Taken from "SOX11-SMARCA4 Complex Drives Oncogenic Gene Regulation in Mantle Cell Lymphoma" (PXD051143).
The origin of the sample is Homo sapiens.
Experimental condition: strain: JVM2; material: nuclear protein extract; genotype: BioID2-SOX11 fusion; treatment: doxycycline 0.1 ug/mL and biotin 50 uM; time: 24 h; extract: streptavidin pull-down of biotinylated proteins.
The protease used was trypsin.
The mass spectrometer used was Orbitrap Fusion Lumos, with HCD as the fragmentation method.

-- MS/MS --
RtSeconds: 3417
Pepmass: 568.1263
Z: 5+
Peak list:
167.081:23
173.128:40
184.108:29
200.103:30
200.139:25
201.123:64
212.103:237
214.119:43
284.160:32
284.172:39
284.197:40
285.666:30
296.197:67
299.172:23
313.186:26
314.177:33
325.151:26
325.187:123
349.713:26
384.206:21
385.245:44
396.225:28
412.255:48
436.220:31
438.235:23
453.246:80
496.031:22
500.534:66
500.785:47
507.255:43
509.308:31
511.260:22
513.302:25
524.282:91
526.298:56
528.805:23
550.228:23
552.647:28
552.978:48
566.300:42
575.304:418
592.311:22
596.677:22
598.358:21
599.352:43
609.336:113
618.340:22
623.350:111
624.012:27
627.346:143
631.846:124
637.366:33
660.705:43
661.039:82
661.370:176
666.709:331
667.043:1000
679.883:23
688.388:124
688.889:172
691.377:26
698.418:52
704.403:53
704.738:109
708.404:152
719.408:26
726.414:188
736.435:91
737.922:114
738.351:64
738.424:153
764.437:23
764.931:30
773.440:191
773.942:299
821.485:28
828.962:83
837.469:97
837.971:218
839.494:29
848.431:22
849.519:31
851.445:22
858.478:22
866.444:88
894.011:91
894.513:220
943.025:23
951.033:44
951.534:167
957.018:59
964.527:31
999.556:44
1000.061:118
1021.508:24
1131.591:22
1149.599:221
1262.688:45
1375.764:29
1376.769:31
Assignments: y2 (284.17); y6 (738.35); y7 (866.44); y9 (1149.60); y9++ (575.30); y10 (1262.69); y10++ (631.85); y11 (1375.76); y11++ (688.39); y12++ (737.92); y13++ (773.44); y14++ (837.47); y15++ (894.01); y16++ (951.03); y17++ (999.56); y17+++ (666.71); y18+++ (704.40); b2 (201.12); b4 (385.25); b5 (513.30); b7 (627.35); b8 (726.41); b9 (839.49); y7-H2O (848.43); y9-H2O (1131.59); y9-H2O++ (566.30); y13-H2O++ (764.44); y13-NH3++ (764.93); y14-NH3++ (828.96); b3-H2O (296.20); b7-H2O (609.34); b8-H2O (708.40); b9-H2O (821.49); a2 (173.13); a7 (599.35); a8 (698.42); GGV internal (214.12); AVL internal (284.20); QAV internal (299.17); IAQ internal (313.19); LPN internal (325.19); PK(+58.01)K internal (412.26); PNIQ internal (453.25); PNIQA internal (524.28); PNIQAV internal (623.35); y11++ M+1 (688.89); y18+++ M+1 (704.74); y12++ M+1 (738.42); y13++ M+1 (773.94); y11 M+1 (1376.77)
What it could be:
* VTIAQGGVLPNIQAVLLPK(+58.01)KTESHHK 70%
Measured neutral mass: 2835.595 Da